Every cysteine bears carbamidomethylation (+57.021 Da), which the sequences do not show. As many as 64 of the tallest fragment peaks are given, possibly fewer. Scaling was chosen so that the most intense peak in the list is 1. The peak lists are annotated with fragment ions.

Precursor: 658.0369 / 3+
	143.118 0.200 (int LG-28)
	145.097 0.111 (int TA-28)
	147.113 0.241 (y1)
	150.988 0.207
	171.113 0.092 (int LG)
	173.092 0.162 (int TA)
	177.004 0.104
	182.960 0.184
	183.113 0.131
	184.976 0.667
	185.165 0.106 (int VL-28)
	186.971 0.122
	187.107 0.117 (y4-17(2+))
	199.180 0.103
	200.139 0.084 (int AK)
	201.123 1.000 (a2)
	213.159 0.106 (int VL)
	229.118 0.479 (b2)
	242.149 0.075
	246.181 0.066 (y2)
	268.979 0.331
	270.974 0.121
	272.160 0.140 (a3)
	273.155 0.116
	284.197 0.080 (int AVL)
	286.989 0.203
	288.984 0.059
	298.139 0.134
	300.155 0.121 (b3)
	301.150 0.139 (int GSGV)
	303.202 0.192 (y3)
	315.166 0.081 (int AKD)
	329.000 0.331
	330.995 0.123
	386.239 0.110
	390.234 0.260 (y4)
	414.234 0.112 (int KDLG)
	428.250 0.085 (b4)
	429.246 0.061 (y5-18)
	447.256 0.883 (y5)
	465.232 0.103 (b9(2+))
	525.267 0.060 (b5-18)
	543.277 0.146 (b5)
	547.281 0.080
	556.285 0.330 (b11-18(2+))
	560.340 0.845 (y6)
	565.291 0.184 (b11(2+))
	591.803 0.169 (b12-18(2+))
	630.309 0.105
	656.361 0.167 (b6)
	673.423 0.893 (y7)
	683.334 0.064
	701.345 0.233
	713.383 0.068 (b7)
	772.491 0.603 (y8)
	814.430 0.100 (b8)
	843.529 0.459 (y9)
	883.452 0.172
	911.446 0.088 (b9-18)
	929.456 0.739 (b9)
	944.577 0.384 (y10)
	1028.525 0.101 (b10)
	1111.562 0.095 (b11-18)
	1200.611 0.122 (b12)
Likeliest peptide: DLAKDLGTDVTAVLIGSGVK (secure)
Theoretical neutral mass: 1971.0888 Da
Backbone bonds with an ion: 18 of 19
From protein: Caffeyl-CoA reductase-Etf complex subunit CarE (etfA, C7G573)
Location: 33-52
Organism: Roseburia intestinalis
Measured neutral mass: 1971.089 Da
Residues whose order the peaks leave open: D1-L2

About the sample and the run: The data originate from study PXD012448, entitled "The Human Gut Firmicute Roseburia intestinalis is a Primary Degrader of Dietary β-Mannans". Source species: Roseburia intestinalis L1-82. The sample: strain: L1-82; genome: PRJNA30005; medium: YCFA with 0.5% glucose; time: mid-exponential phase. The protease used was trypsin. The measurements used Q Exactive as the mass spectrometer and HCD for fragmentation.